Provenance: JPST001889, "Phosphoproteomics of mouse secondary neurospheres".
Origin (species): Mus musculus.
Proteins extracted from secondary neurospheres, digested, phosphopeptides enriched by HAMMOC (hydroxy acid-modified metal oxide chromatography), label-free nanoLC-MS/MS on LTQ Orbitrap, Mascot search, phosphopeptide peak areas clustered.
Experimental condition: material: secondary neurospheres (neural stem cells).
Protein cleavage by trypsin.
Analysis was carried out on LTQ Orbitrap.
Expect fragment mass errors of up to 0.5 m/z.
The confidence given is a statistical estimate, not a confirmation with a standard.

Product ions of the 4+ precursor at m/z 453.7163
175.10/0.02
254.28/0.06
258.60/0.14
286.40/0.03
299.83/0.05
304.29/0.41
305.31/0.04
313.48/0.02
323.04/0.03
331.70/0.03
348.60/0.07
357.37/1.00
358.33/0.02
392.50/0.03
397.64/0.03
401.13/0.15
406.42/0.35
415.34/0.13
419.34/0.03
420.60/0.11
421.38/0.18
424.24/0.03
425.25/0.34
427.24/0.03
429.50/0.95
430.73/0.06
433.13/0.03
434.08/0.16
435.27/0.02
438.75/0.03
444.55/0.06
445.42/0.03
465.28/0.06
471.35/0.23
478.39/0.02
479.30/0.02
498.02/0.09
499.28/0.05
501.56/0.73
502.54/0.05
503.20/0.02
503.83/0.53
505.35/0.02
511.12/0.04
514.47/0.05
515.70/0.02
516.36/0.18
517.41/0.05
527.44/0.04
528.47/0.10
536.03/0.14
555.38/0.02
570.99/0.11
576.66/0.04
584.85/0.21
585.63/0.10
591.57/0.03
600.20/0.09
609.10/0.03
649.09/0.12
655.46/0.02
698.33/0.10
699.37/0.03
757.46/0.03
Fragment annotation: 304.29 is y2 +ER, 419.34 is y3 +D, 516.36 is y4 +P, 757.46 is y6 +LK, 501.56 is y8^2 +PF, 401.13 is b3 +DRE, 528.47 is b8^2, 584.85 is b9^2 +L, 649.09 is b10^2 +K, 503.83 is b12^3 +PD, 254.28 is b2-H2O, 357.37 is b6-H3PO4^2, 479.30 is b8-H3PO4^2, 600.20 is b10-H3PO4^2, 471.35 is y11^3 or b12-H3PO4^3, 536.03 is b9-H3PO4^2 or y9-H2O^2, 429.50 is prec-H3PO4^4, 517.41 is y4+i
Best hit: DRES[Phospho]RSPFLKPDER 75%; or DRESRS[Phospho]PFLKPDER 20%
The doubt is over which residue is modified.